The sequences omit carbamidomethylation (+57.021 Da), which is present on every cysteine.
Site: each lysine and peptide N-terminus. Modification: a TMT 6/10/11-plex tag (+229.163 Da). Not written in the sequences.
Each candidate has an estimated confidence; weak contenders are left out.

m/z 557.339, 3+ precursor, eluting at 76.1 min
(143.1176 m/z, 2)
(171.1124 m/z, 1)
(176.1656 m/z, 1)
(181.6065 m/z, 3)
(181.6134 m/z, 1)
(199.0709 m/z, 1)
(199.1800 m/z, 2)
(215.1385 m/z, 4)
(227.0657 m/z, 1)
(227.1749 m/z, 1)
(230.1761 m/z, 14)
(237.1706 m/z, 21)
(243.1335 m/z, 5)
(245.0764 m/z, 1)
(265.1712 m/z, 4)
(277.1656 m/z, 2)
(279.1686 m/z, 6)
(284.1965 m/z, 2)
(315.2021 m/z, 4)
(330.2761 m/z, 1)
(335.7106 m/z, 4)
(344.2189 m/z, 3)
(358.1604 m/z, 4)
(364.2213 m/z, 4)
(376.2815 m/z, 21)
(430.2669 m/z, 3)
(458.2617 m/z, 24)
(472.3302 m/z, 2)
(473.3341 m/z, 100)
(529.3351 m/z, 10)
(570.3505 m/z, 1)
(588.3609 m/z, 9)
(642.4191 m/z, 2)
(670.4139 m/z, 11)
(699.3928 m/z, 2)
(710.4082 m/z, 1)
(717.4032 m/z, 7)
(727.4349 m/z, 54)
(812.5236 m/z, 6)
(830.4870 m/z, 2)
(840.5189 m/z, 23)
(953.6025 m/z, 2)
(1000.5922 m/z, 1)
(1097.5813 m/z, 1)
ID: NNVIGLLEDPK, very strong, 99%
Mods: only the fixed ones
Formula: C69[13C]8H130N16[15N]2O22
Calculated monoisotopic mass: 1668.9816 Da
Bonds covered: 9 of 10
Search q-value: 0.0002
Protein: Tryptophan--tRNA ligase (trpS, P67589)
Protein positions: 204-214
Protein's organism: Escherichia coli
Residues the ladder does not order: V3-I4
Assignments:
(143.1176 m/z, 2) <internal IG-CO>
(171.1124 m/z, 1) <internal IG>
(176.1656 m/z, 1) <?>
(181.6065 m/z, 3) <?>
(181.6134 m/z, 1) <?>
(199.0709 m/z, 1) <?>
(199.1800 m/z, 2) <internal LL-CO>
(215.1385 m/z, 4) <internal LE-CO>
(227.0657 m/z, 1) <internal ED-H2O>
(227.1749 m/z, 1) <internal LL>
(230.1761 m/z, 14) <?>
(237.1706 m/z, 21) <y2++>
(243.1335 m/z, 5) <internal LE>
(245.0764 m/z, 1) <internal ED>
(265.1712 m/z, 4) <?>
(277.1656 m/z, 2) <?>
(279.1686 m/z, 6) <?>
(284.1965 m/z, 2) <internal IGL>
(315.2021 m/z, 4) <?>
(330.2761 m/z, 1) <?>
(335.7106 m/z, 4) <?>
(344.2189 m/z, 3) <b1+>
(358.1604 m/z, 4) <?>
(364.2213 m/z, 4) <?>
(376.2815 m/z, 21) <y1+>
(430.2669 m/z, 3) <a2+>
(458.2617 m/z, 24) <b2+>
(472.3302 m/z, 2) <?>
(473.3341 m/z, 100) <y2+>
(529.3351 m/z, 10) <a3+>
(570.3505 m/z, 1) <y3-H2O+>
(588.3609 m/z, 9) <y3+>
(642.4191 m/z, 2) <a4+>
(670.4139 m/z, 11) <b4+>
(699.3928 m/z, 2) <y4-H2O+>
(710.4082 m/z, 1) <b5-NH3+>
(717.4032 m/z, 7) <y4+>
(727.4349 m/z, 54) <b5+>
(812.5236 m/z, 6) <a6+>
(830.4870 m/z, 2) <y5+>
(840.5189 m/z, 23) <b6+>
(953.6025 m/z, 2) <b7+>
(1000.5922 m/z, 1) <y7+>
(1097.5813 m/z, 1) <?>

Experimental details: Sample species: Escherichia coli. Recorded for this sample: strain: DH5-alpha; material: cell lysate digest; medium: LB broth. The proteins had been digested by trypsin. The peptide ions were fragmented by HCD; the mass spectrometer was Orbitrap Fusion.